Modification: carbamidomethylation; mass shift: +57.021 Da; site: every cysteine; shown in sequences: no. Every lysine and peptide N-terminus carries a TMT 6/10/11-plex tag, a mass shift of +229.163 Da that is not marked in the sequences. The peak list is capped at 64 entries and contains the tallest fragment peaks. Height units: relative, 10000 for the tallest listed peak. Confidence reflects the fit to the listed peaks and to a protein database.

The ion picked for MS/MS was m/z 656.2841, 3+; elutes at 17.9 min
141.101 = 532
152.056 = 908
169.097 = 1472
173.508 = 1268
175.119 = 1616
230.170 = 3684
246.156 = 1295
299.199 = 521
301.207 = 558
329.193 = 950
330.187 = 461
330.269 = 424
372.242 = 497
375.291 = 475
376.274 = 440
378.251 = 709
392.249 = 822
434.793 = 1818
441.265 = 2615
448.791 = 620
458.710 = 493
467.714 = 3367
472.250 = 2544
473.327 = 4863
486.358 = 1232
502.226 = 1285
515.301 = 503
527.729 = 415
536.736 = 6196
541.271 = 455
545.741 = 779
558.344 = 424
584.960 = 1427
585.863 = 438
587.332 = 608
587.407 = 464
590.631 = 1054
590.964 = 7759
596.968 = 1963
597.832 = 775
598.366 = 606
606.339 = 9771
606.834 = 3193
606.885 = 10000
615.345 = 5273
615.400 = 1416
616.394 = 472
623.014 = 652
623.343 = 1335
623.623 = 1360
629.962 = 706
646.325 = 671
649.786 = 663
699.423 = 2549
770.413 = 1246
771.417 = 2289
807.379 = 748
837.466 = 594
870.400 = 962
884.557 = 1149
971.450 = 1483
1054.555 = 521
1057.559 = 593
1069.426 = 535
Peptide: GRSECDS[+79.9663]S[+79.9663]PEPK [probable, 90%]
Chemical formula: C68[13C]8H127N19[15N]2O33P2S
Error: -0.3 ppm
Backbone bonds with an ion: 5 of 11
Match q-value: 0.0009
Explained peaks:
141.101 = 532 (none)
152.056 = 908 (none)
169.097 = 1472 (none)
173.508 = 1268 (none)
175.119 = 1616 (none)
230.170 = 3684 (cleaved tag)
246.156 = 1295 (none)
299.199 = 521 (none)
301.207 = 558 (none)
329.193 = 950 (none)
330.187 = 461 (b4++)
330.269 = 424 (none)
372.242 = 497 (none)
375.291 = 475 (none)
376.274 = 440 (y1)
378.251 = 709 (none)
392.249 = 822 (none)
434.793 = 1818 (none)
441.265 = 2615 (none)
448.791 = 620 (none)
458.710 = 493 (b6-H2O++)
467.714 = 3367 (b6++)
472.250 = 2544 (none)
473.327 = 4863 (y2)
486.358 = 1232 (none)
502.226 = 1285 (b7-H3PO4++)
515.301 = 503 (none)
527.729 = 415 (none)
536.736 = 6196 (none)
541.271 = 455 (none)
545.741 = 779 (none)
558.344 = 424 (none)
584.960 = 1427 (none)
585.863 = 438 (none)
587.332 = 608 (none)
587.407 = 464 (none)
590.631 = 1054 (none)
590.964 = 7759 (none)
596.968 = 1963 (none)
597.832 = 775 (none)
598.366 = 606 (none)
606.339 = 9771 (none)
606.834 = 3193 (none)
606.885 = 10000 (none)
615.345 = 5273 (none)
615.400 = 1416 (none)
616.394 = 472 (none)
623.014 = 652 (none)
623.343 = 1335 (none)
623.623 = 1360 (precursor-H3PO4+++)
629.962 = 706 (none)
646.325 = 671 (none)
649.786 = 663 (none)
699.423 = 2549 (y4)
770.413 = 1246 (none)
771.417 = 2289 (none)
807.379 = 748 (none)
837.466 = 594 (none)
870.400 = 962 (none)
884.557 = 1149 (none)
971.450 = 1483 (none)
1054.555 = 521 (none)
1057.559 = 593 (none)
1069.426 = 535 (none)

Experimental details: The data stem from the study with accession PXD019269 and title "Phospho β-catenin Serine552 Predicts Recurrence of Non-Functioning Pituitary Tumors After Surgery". Species sampled: Homo sapiens. The sample: material: pituitary tumour tissue; clinical group: non-functioning pituitary tumour; extract: TiO2 phosphopeptide enrichment; tmt channels: non-invasive/non-recurrent (126), invasive (127, 129), recurrent (130); fraction: bRPLC fraction 3. Digested with trypsin. Instrument: LTQ Orbitrap; fragmentation: HCD.